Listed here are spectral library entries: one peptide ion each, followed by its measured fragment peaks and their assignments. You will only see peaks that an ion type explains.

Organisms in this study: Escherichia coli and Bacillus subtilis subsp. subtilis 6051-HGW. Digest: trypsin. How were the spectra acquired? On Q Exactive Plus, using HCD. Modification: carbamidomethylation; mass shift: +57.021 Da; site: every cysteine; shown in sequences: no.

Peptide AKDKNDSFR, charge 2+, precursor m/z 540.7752
84.082  34 immonium K-NH3
200.140  26 b2
315.167  30 b3
409.218  52 y3
505.254  51 y8++
531.769  34 p-H2O++
638.285  97 y5
766.385  40 y6
881.401  100 y7
Estimated probability: 99%

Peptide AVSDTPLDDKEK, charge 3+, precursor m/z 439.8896
70.066  22 immonium P
72.082  79 immonium V
74.061  16 y1++
84.045  10 immonium E-H2O
84.081  11 immonium K-NH3
86.097  13 immonium L/I
88.040  7 immonium D
129.103  10 y1-H2O
130.086  3 y1-NH3
143.118  100 a2
147.112  3 y1
171.113  21 b2
175.071  6 int. SD-CO
203.066  24 int. SD
217.082  2 int. DT
240.134  1 b3-H2O
258.145  2 b3
260.142  2 y4++
286.104  2 int. SDT-H2O
304.114  5 int. SDT
326.172  1 int. PLD
404.252  2 y3
422.724  26 y7++
464.243  6 y8-H2O++
473.248  8 y8++
519.279  2 y4
574.276  2 y10++
634.305  3 y5
Estimated probability: 99%

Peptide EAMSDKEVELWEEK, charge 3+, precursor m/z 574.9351
84.045  30 immonium E-H2O
84.081  36 immonium K-NH3
86.097  100 immonium L/I
102.055  31 a1
104.053  51 immonium M
129.102  57 y1-H2O
130.087  20 y1-NH3
147.113  28 y1
159.092  19 immonium W
173.092  24 a2
183.077  20 b2-H2O
201.087  5 b2
201.124  7 int. EV-CO
203.103  4 y3++
229.119  6 int. EV
258.146  31 y2-H2O
276.156  32 y2
314.117  18 b3-H2O
316.130  5 int. WE
387.187  21 y3-H2O
405.197  10 y3
591.277  45 y4
696.336  8 y11++
704.360  26 y5
761.851  4 y12++
773.307  27 b7-H2O
815.389  6 y6-H2O
833.394  19 y6
932.466  8 y7
1061.496  6 y8
Estimated probability: 99%

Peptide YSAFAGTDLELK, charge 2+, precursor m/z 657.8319
120.081  35 immonium F
129.102  14 y1-H2O
130.086  7 y1-NH3
136.076  100 immonium Y
147.113  6 y1
159.077  5 int. SA
191.118  28 int. AF-CO
219.113  17 int. AF
223.107  57 a2
233.092  86 b2-H2O
251.102  31 b2
260.197  9 y2
304.129  86 b3-H2O
306.144  17 int. SAF
322.140  16 b3
371.227  6 y3-H2O
377.180  5 int. SAFA
389.239  5 y3
502.325  14 y4
617.349  7 y5
775.420  91 y7
846.456  93 y8
993.523  58 y9
1064.562  33 y10
1151.586  15 y11
Estimated probability: 99%